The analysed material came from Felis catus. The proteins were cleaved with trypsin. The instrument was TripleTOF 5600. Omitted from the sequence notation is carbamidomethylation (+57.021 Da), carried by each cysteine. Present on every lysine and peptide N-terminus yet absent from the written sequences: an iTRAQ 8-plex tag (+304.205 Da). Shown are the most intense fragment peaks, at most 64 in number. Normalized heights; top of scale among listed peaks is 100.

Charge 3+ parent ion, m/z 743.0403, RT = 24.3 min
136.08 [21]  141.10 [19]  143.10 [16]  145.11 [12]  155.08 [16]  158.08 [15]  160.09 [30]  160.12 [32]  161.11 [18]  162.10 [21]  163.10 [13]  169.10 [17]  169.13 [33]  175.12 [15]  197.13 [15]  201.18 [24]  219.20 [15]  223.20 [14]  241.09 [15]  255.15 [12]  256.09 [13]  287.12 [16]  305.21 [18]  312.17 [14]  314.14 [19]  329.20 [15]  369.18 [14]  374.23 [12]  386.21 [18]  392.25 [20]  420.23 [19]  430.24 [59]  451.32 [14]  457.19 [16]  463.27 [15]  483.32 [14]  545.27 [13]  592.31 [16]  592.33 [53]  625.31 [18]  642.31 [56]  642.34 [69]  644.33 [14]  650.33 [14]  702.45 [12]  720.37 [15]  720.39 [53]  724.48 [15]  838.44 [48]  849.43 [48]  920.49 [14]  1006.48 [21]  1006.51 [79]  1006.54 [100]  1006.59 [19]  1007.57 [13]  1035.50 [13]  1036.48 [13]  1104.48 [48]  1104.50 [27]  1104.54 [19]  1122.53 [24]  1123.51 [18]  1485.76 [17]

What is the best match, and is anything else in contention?
SAEQEADSVPAPVPDTPGR [0.99]

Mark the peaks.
[(175.12, "y1+"), (312.17, "y3-NH3+"), (314.14, "int(PDT)"), (329.20, "y3+"), (392.25, "b1+"), (430.24, "y4+"), (463.27, "b2+"), (545.27, "y5+"), (592.33, "b3+"), (625.31, "y6-NH3+"), (642.31, "y6+"), (720.39, "b4+"), (838.44, "y8+"), (849.43, "b5+"), (1006.54, "y10+"), (1035.50, "b7+"), (1104.50, "b8-H2O+"), (1122.53, "b8+")]

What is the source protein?
FYVE and coiled-coil domain containing 1 (FYCO1, A0ABI7Z9W9), residues 365 to 383.

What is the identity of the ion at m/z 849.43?
The ion observed at m/z 849.43 is b5+. It represents the first 5 residues (SAEQE), charge 1+.

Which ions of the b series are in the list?
b1, b2, b3, b4, b5, b7 and b8.